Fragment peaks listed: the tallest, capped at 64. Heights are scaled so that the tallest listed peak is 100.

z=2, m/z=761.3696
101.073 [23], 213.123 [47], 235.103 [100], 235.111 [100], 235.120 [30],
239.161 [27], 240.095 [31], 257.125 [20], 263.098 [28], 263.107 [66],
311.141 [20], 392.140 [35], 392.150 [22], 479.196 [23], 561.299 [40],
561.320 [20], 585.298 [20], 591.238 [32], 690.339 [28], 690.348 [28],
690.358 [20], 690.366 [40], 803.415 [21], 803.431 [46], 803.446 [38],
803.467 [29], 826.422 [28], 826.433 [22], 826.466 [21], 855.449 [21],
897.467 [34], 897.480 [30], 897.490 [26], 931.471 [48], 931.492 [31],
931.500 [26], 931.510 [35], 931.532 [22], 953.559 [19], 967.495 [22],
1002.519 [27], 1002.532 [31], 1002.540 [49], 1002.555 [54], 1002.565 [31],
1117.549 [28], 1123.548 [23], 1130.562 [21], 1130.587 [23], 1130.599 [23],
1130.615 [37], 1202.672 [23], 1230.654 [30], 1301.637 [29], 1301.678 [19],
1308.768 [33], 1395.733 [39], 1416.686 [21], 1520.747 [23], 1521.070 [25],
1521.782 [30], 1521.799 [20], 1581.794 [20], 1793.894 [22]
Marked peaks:
101.07	immonium Q
235.11	a2
263.11	b2
392.15	b3
561.30	y5
591.24	b5
690.34	y6
803.43	y7
931.49	y8
1002.52	y9
1117.55	b9
1130.59	y10
1230.65	b10
1301.64	b11
1416.69	b12
Peptide matches:
1. DFEQAQLERIADS (prob. 0.99)
PTMs: none
Error: +9.2 ppm
Share of listed intensity explained: 27%
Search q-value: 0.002
Organism: Homo sapiens
Observed mass: 1520.725 Da

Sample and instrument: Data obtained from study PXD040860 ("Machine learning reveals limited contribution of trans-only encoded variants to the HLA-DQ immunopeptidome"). Sample organism: Homo sapiens. Sample conditions: run type: fraction series; strain: IHW09063; material: HLA-homozygous B lymphoblastoid cells; medium: RPMI with 15% fetal bovine serum and sodium pyruvate; extract: HLA-DQ-bound peptides (SPVL3 antibody affinity eluate); fraction: RP-HPLC fraction 22. Enzyme field: none; sample not digested. Instrument of acquisition: TripleTOF 5600.